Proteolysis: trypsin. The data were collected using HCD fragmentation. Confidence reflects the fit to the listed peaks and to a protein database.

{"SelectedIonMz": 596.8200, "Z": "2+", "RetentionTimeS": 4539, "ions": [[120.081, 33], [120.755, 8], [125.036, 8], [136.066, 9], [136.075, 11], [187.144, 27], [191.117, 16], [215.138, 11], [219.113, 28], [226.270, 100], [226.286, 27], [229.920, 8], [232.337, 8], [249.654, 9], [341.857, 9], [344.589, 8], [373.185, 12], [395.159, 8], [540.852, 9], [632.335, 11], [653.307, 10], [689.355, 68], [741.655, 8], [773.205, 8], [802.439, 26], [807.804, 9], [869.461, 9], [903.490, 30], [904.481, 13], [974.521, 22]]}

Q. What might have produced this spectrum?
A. FAATLGELTGGR, probability 99%

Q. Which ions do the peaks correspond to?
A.
120.081 → F immonium
187.144 → internal TL-CO
191.117 → a2
215.138 → internal TL
219.113 → b2
373.185 → b4-H2O
632.335 → y6
689.355 → y7
802.439 → y8
903.490 → y9
904.481 → b9
974.521 → y10

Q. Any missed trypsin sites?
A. None were missed.

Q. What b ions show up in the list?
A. b2 and b9.